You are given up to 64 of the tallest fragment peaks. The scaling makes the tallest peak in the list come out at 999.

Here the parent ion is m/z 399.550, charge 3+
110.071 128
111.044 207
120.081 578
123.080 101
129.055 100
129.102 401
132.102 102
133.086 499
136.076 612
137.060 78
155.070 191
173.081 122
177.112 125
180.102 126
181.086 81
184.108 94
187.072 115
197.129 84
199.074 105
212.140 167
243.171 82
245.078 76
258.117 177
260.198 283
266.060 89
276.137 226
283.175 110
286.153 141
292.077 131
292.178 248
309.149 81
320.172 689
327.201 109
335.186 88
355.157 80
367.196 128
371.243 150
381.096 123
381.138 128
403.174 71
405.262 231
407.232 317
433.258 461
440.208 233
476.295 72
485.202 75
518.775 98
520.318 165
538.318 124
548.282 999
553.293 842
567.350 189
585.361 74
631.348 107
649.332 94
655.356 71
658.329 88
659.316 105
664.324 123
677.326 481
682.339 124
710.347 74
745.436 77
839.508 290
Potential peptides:
  RYLDELM[Oxidation]KL, very high, 99%
Modifications: oxidation on M7
Backbone bonds with an ion: 7 of 8
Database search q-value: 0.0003
Species: Homo sapiens
Residues the ladder does not order: R1-Y2
Peak annotations: y1 at 132.10; Y immonium at 136.08; y2-NH3 at 243.17; y2 at 260.20; a2 at 292.18; b2 at 320.17; a3 at 405.26; y3 at 407.23; b3 at 433.26; y4 at 520.32; b4 at 548.28; y5-CH4SO at 585.36; y5-H2O at 631.35; a5 at 649.33; b5-H2O at 659.32; b5 at 677.33

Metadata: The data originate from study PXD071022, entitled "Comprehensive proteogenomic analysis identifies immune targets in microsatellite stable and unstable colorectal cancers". Material from Homo sapiens was analysed. Conditions of this sample: material: primary tumor tissue (large intestine); clinical group: colorectal adenocarcinoma; extract: HLA class I peptides (W6/32 immunoprecipitation). The samples were not digested with a protease. The experiment used Orbitrap Ascend as its mass spectrometer.